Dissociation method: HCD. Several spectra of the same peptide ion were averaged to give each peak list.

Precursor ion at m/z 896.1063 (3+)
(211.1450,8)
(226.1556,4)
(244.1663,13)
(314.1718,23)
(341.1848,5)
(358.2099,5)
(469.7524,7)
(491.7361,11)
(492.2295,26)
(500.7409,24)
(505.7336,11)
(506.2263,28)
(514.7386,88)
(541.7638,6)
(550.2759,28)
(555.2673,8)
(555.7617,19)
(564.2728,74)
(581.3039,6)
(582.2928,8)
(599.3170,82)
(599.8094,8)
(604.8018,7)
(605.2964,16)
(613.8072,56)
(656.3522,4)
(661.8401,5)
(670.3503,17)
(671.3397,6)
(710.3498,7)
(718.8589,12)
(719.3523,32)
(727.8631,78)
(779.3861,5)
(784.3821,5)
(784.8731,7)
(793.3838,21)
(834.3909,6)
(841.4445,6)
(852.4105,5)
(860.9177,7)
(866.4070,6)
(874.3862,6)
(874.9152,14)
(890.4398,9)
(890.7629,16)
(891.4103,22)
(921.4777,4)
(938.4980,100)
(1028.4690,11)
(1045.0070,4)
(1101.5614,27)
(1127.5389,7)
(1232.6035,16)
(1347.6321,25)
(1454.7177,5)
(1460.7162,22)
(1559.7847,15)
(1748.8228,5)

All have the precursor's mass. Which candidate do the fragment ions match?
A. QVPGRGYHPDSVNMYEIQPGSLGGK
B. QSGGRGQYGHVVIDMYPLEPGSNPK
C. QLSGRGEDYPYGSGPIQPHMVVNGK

B: QSGGRGQYGHVVIDMYPLEPGSNPK.

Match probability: 99%
Fragment matches: {"y9+": 938.4980, "b10++": 514.7386, "y6+": 599.3170, "b14++": 727.8631, "b11++": 564.2728, "b12++": 613.8072, "b14-NH3++": 719.3523, "b10-NH3++": 506.2263, "y10+": 1101.5614, "y12+": 1347.6321, "b9+": 891.4103, "y13+": 1460.7162, "b15++": 793.3838, "b11-NH3++": 555.7617, "b13++": 670.3503, "y11+": 1232.6035, "prec-NH3+++ 13C": 890.7629, "b12-NH3++": 605.2964, "y14+": 1559.7847, "b16++": 874.9152, "y2+": 244.1663, "b14-H2O++": 718.8589, "b10+": 1028.4690, "b10-H2O++": 505.7336, "prec-NH3+++": 890.4398, "y6-NH3+": 582.2928, "b11-H2O++": 555.2673, "internal PL": 211.1450, "b12-H2O++": 604.8018, "b15-NH3++": 784.8731, "y7-H2O+": 710.3498, "y9++": 469.7524, "b11+": 1127.5389, "b16-NH3++": 866.4070, "b9-NH3+": 874.3862, "y8+": 841.4445, "y6-H2O+": 581.3039, "b8+": 834.3909, "b16+": 1748.8228, "b13-NH3++": 661.8401, "y3+": 358.2099, "y3-NH3+": 341.1848, "b14+": 1454.7177, "b15-H2O++": 784.3821, "y2-H2O+": 226.1556, "y9-NH3+": 921.4777}